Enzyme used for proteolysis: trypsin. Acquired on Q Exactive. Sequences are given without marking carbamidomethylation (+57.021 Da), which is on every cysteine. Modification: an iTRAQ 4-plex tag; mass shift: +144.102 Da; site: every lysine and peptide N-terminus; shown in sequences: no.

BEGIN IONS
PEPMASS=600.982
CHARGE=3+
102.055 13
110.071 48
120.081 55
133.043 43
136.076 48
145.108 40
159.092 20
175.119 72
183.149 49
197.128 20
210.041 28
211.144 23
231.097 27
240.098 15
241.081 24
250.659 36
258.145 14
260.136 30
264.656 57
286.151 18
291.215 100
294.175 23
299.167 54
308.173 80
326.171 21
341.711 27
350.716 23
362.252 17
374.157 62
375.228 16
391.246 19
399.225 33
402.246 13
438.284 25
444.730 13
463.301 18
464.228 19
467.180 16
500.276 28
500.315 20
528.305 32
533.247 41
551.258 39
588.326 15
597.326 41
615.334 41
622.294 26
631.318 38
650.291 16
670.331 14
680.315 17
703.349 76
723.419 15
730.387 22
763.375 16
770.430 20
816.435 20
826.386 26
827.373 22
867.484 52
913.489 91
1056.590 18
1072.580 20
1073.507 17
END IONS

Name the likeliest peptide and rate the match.
VFHSLCPIS(fo)WVQR
Assignment confidence: strong, 90%

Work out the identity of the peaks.
H immonium	110.071
F immonium	120.081
C(cam) immonium	133.043
intact tag	145.108
W immonium	159.092
y1	175.119
b3++	264.656
y2-NH3	286.151
b4-H2O++	299.167
b4++	308.173
internal-PIS(fo)	326.171
b2	391.246
y3	402.246
b6++	444.730
a3	500.315
b3	528.305
y4	588.326
b4-H2O	597.326
b4	615.334
y5	703.349
y6	816.435
y7	913.489

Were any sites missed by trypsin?
None were missed.